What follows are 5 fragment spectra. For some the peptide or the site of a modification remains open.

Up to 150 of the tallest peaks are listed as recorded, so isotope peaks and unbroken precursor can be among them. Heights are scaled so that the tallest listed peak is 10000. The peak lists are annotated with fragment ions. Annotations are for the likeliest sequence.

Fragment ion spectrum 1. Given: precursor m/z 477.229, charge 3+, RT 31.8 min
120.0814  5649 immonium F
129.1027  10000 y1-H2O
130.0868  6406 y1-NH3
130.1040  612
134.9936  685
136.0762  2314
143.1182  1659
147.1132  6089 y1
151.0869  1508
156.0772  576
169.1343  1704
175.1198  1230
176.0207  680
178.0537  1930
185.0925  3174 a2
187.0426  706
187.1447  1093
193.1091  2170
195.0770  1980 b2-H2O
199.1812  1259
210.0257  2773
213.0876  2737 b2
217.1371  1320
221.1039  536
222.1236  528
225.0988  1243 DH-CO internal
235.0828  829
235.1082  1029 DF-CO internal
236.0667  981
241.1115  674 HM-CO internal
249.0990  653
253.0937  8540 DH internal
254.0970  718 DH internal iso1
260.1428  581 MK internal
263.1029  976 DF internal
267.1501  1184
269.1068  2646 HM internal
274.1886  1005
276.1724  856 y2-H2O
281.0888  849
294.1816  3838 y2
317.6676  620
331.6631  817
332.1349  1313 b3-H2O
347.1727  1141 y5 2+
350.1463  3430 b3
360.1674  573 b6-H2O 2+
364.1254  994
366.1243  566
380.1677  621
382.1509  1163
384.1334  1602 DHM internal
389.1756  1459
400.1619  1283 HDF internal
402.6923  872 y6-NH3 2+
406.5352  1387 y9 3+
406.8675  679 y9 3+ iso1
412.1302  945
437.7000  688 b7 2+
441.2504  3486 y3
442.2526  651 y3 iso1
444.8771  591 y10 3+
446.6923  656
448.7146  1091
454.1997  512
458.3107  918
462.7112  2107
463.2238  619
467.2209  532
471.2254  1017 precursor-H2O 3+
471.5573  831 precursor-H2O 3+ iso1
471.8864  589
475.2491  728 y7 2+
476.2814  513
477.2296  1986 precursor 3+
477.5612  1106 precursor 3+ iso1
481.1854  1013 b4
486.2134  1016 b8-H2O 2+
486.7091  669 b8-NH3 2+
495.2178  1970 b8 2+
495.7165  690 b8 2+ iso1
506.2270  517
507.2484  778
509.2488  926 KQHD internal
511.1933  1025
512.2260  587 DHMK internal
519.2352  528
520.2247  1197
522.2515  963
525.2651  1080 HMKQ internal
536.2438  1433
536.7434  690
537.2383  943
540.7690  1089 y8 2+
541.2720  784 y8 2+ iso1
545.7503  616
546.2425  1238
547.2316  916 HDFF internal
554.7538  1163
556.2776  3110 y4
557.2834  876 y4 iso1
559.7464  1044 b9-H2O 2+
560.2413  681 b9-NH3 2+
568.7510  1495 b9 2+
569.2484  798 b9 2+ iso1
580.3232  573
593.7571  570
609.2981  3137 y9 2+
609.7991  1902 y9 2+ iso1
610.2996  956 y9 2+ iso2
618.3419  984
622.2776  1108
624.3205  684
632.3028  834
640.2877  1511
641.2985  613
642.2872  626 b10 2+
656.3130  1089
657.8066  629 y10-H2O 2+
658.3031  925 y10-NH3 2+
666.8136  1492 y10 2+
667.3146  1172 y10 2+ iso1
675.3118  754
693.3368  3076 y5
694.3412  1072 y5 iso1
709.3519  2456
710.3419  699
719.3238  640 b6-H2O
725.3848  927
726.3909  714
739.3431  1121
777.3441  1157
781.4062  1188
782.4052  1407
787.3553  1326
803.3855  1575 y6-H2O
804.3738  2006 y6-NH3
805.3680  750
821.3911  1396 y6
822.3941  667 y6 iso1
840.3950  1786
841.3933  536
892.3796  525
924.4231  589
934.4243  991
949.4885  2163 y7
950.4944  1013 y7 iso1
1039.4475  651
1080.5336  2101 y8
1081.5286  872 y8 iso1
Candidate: PDHMKQHDFFK (99%)

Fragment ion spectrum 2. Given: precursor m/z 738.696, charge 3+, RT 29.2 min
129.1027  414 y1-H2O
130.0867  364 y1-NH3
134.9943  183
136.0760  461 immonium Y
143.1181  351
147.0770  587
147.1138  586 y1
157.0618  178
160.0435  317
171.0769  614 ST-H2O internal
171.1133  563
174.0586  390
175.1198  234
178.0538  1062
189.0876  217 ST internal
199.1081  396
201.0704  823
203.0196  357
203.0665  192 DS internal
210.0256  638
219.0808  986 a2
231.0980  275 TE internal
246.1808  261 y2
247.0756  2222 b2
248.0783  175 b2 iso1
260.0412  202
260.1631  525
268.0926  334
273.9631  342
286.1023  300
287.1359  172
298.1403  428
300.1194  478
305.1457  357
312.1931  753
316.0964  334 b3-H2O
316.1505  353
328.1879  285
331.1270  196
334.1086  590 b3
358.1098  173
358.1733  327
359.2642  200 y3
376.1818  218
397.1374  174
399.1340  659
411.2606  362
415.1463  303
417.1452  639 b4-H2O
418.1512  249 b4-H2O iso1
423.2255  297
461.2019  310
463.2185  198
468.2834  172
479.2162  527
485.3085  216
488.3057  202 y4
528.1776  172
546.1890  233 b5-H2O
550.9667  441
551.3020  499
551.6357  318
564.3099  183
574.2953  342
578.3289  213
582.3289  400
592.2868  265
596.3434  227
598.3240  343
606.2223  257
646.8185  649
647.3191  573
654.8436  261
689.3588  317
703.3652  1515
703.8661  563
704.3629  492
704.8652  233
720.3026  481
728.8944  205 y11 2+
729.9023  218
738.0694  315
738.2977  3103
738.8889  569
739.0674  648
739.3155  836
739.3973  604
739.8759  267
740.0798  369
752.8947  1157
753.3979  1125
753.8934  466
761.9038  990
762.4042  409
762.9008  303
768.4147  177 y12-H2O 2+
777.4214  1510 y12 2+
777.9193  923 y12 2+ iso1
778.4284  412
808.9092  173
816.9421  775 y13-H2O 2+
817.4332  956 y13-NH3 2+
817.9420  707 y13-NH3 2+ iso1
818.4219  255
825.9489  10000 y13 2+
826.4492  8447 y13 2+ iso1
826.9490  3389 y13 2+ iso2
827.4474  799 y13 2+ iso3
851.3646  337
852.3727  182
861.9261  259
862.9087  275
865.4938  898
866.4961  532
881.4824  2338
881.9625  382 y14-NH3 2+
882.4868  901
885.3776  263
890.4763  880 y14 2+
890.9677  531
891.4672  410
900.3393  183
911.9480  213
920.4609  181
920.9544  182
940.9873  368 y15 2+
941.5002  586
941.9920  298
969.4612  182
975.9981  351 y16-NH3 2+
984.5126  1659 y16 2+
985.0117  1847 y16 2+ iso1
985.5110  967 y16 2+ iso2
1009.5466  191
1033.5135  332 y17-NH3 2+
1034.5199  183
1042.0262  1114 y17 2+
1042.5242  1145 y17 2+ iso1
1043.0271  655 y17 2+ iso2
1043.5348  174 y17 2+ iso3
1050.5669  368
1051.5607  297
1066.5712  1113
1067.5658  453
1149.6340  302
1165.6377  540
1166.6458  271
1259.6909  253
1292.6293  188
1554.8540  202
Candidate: MDSTEPPYSQK(+14.02)RYEEIVK (60%); alternatively MDSTEPPYSQKR(+14.02)YEEIVK (20%)
Positional isomers that this scan does not fully resolve.

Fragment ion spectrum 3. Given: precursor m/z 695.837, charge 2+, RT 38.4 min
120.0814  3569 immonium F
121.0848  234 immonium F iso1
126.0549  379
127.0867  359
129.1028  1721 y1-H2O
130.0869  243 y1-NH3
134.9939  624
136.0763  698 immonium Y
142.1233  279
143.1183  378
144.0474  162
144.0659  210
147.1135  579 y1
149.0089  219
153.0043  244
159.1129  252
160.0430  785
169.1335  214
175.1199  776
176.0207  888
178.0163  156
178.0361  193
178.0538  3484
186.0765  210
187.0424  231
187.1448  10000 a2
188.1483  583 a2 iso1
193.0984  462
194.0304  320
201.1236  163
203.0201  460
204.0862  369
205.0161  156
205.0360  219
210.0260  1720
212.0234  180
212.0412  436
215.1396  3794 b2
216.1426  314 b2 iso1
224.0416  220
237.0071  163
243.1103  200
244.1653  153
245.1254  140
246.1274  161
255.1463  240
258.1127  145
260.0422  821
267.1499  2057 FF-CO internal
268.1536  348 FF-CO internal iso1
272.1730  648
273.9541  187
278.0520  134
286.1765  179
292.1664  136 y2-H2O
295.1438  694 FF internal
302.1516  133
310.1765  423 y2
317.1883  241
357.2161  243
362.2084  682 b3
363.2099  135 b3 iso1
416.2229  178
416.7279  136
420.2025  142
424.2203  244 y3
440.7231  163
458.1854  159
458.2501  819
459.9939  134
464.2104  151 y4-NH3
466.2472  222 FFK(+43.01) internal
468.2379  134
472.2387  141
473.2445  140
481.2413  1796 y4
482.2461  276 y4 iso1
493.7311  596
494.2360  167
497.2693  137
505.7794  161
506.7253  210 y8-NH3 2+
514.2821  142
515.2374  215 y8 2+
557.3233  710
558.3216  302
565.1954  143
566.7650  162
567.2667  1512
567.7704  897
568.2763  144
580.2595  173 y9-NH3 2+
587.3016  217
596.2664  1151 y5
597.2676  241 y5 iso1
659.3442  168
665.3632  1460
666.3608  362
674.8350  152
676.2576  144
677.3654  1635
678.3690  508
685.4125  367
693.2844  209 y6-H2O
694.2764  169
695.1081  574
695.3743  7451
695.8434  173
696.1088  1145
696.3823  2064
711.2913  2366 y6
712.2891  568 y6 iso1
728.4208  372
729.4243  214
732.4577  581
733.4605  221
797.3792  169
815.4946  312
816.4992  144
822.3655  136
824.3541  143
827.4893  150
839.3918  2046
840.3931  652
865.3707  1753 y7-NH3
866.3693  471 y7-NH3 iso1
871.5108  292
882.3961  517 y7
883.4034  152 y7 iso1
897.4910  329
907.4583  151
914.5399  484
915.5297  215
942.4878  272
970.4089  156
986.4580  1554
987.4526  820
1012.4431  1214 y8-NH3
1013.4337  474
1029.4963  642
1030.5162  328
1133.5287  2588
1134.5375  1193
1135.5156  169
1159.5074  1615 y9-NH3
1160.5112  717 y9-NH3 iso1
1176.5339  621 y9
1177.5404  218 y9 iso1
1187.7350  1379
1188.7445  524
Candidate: TIFFK(+43.01)DDGNYK (60%); alternatively (+43.01)-TIFFKDDGNYK (25%)
Positional isomers that this scan does not fully resolve.

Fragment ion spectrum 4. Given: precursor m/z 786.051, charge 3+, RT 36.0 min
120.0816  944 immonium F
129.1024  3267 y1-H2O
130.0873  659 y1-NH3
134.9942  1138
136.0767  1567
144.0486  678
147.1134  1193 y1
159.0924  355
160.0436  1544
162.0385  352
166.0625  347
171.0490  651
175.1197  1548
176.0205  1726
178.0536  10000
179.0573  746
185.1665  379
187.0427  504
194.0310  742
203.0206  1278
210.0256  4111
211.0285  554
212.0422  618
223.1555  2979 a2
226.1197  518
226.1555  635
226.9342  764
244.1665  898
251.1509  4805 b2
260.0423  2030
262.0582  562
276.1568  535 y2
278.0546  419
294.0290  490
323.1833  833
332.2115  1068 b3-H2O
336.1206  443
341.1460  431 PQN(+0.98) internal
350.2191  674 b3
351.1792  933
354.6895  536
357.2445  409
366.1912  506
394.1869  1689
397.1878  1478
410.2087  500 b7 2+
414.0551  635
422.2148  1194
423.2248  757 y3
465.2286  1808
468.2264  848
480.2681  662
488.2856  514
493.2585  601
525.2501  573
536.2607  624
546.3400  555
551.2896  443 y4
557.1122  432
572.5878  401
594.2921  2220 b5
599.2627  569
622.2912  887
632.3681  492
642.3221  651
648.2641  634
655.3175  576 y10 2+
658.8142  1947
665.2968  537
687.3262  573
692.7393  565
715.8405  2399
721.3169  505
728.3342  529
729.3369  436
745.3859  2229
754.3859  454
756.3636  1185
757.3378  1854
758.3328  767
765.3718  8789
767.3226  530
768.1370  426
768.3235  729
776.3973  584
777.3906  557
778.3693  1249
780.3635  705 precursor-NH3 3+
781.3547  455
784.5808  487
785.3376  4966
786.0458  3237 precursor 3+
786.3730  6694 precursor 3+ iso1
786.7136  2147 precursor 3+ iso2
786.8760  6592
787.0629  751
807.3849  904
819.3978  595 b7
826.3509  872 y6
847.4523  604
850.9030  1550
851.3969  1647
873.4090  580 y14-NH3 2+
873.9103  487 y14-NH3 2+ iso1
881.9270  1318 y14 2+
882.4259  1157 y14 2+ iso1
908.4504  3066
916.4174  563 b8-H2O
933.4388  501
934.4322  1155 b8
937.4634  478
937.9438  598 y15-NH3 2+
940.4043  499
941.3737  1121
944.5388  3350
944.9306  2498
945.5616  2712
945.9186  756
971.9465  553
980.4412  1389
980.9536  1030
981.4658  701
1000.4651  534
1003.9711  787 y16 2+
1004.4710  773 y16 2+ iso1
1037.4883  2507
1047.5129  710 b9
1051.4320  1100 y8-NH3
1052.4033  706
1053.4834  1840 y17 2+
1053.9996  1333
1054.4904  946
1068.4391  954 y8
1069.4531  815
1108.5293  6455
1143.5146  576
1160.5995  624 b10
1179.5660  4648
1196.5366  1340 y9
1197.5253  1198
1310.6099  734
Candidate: HLVDEPQN(+0.98)LIKQNC(+57.02)DQFEK (95%)

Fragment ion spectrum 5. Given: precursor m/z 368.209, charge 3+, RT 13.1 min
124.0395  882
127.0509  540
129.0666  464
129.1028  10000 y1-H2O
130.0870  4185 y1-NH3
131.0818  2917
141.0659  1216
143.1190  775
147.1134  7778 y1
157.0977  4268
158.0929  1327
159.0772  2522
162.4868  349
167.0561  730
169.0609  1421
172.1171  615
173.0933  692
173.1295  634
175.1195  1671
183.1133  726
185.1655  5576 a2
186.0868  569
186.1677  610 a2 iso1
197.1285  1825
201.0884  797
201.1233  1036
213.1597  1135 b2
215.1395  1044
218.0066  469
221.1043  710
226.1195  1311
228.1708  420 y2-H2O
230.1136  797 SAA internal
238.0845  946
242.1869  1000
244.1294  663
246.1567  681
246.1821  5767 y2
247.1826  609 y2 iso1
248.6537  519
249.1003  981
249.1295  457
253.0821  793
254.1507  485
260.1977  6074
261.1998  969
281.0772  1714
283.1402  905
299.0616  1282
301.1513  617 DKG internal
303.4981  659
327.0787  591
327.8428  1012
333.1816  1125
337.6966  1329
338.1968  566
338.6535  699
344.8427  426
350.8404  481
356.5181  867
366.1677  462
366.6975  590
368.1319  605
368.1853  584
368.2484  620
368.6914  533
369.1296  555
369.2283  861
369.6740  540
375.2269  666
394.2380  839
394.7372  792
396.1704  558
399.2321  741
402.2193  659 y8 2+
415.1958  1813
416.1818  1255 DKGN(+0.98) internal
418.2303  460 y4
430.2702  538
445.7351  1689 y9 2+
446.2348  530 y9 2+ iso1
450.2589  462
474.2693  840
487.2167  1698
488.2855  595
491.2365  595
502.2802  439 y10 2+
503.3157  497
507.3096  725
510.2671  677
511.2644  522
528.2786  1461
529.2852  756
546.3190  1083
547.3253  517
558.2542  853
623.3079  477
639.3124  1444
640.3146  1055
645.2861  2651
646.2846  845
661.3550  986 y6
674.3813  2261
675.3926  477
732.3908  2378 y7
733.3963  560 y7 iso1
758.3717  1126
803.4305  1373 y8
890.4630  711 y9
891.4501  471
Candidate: VLSAADKGN(+0.98)VK (98%)

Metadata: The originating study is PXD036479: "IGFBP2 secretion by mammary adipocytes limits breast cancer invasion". The biological source of the sample is Homo sapiens. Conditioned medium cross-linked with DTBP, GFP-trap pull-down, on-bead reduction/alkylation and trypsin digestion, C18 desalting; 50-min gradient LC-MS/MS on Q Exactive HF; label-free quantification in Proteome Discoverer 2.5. The sample: material: conditioned medium; extract: GFP-trap immunoprecipitation after DTBP cross-linking. Digestion was done with trypsin. The fragmentation method was HCD, and the measurements were made on Q Exactive HF.